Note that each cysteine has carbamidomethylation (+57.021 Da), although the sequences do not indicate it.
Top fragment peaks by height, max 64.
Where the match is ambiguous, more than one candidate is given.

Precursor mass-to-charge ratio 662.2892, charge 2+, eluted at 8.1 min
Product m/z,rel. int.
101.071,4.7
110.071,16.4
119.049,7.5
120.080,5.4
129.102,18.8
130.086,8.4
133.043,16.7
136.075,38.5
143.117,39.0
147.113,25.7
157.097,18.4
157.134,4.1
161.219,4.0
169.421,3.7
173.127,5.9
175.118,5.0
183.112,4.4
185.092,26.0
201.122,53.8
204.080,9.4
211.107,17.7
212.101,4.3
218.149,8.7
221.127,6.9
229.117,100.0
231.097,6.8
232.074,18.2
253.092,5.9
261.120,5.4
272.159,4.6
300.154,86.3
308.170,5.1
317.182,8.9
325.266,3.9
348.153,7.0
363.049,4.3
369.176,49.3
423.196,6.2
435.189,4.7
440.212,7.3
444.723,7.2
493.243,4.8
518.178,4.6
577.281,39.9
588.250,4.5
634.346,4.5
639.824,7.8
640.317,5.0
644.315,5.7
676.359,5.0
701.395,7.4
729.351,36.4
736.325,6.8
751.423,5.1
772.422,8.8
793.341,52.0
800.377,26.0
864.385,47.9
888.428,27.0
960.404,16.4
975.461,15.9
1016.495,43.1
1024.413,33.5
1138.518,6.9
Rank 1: (fo)-SIACAGNEM(ox)QAK
Assignment confidence: leaning
Not ruled out: S(fo)IACAGNEM(ox)QAK (doubtful)
Protein match: Major vault protein alpha (mvpA, P34118) | Protein's organism: Dictyostelium discoideum
Peak identities, taking the likeliest candidate:
- 101.071: immonium Q
- 129.102: y1-H2O
- 130.086: y1-NH3
- 133.043: immonium C(cam)
- 147.113: y1
- 201.122: a2
- 204.080: int(AC-CO)
- 211.107: b2-H2O
- 218.149: y2
- 229.117: b2
- 232.074: int(AC)
- 272.159: a3
- 300.154: b3
- 493.243: y4
- 588.250: b6
- 729.351: y7-CH4SO
- 736.325: y6
- 793.341: y7
- 864.385: y8
- 1024.413: y9

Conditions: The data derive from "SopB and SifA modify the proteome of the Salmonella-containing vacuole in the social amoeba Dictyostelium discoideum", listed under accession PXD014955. The study covers Dictyostelium discoideum and Salmonella enterica subsp. enterica serovar Typhimurium str. 14028S. Sample conditions: fraction: gel slice 3. Protein cleavage by trypsin. Instrument = Q Exactive; fragmentation = HCD.